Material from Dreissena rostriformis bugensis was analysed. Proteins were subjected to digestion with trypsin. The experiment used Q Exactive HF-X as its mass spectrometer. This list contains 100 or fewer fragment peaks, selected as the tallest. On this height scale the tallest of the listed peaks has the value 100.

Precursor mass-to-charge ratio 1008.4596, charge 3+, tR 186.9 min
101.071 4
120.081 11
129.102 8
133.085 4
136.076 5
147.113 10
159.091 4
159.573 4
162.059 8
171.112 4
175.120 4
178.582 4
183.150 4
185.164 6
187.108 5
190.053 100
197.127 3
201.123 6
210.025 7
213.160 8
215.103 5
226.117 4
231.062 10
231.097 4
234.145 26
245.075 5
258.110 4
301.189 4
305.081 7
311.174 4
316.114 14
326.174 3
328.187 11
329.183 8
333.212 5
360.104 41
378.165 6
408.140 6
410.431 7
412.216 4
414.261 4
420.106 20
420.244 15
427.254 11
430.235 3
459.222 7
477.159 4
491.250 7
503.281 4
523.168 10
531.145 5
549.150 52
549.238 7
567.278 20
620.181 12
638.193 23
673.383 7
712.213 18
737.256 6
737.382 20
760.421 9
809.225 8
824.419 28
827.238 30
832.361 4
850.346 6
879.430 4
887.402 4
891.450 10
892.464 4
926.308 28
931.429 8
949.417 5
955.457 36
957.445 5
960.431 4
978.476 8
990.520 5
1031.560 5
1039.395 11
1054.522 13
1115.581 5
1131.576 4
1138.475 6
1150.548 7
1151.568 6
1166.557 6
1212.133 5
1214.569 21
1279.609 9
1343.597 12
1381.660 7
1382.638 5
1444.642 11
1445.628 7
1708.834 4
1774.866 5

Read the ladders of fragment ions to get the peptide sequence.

Taking the precursor at m/z 1008.4596 with its charge of 3+, we get a neutral mass of 3022.357 Da.

y series, read from the C-terminus, beginning at water plus a proton (19.018):
y1 147.113: +128.095 = K
y2 234.145: +87.032 = S
y3 333.212: +99.067 = V
y4 420.244: +87.032 = S
y5 567.278: +147.034 = M(+15.99)
y7 737.382: +170.104 = a gap (could be A + V, or G + L/I, in either order)
y8 824.419: +87.037 = S
y9 955.457: +131.038 = M
y10 1054.522: +99.065 = V
y11 1214.569: +160.047 = C(+57.02)
y12 1343.597: +129.028 = E
y13 1444.642: +101.045 = T
From: last y ion; to: whole peptide (MH+); difference: 1578.72 = a gap, not read here

b series from the N-terminal end, starting value H+ (1.007):
b1 190.053: +189.046 = M(+15.99) with the terminal +42.01
b2 305.081: +115.028 = D
b4 549.150: +244.069 = a gap (could be D + E, or M(+15.99) + P, in either order)
b5 712.213: +163.063 = Y
b6 827.238: +115.025 = D
b7 926.308: +99.070 = V
b8 1039.395: +113.087 = L/I
b9 1138.475: +99.080 = V

Given the precursor mass, the b ion at 1138.475 and the y ion at 1444.642 break bonds that are 441.25 apart: a gap, not read here

What the steps support is (+42.01)-M(+15.99)D[244.069 Da]YDVLV[441.25 Da]TEC(+57.02)VMS[170.104 Da]M(+15.99)SVSK; they leave the rest open. Leu and Ile weigh the same, so both are written L.

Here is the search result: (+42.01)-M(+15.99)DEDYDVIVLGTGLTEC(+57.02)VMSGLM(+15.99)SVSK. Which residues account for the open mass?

- ED: calculated 244.070, observed 244.069
- LGTGL: calculated 441.259, observed 441.25
- GL: calculated 170.106, observed 170.104
Its calculated mass is 3022.353 Da, and the precursor gives 3022.357.

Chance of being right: 98%
Peak annotations:
| m/z | ion |
|---|---|
| 190.05 | b1 |
| 549.15 | b4 |
| 360.10 | internal DED |
| 955.46 | y9 |
| 827.24 | b6 |
| 926.31 | b7 |
| 824.42 | y8 |
| 234.15 | y2 |
| 1214.57 | y11 |
| 737.38 | y7 |
| 567.28 | y5 |
| 712.21 | b5 |
| 420.24 | y4 |
| 1054.52 | y10 |
| 1343.60 | y12 |
| 427.25 | internal DVIV |
| 1444.64 | y13 |
| 1039.40 | b8 |
| 328.19 | internal DVI |
| 523.17 | internal DEDY |
| 147.11 | y1 |
| 1279.61 | y12-CH4SO |
| 760.42 | y8-CH4SO |
| 129.10 | y1-H2O |
| 809.23 | b6-H2O |
| 162.06 | a1 |
| 213.16 | internal VI |
| 329.18 | internal LGTG |
| 305.08 | b2 |
| 491.25 | internal YDVI |
| 673.38 | y7-CH4SO |
| 378.17 | internal YDV |
| 408.14 | internal EDY |
| 1138.48 | b9 |
| 185.16 | internal VI-CO |
| 245.08 | internal DE |
| 333.21 | y3 |
| 187.11 | internal SV |
| 531.15 | b4-H2O |
| 136.08 | immonium Y |
| 215.10 | internal DV |
| 1708.83 | y17-CH4SO |
| 503.28 | y5-CH4SO |
| 171.11 | internal LG |
| 231.10 | internal TE |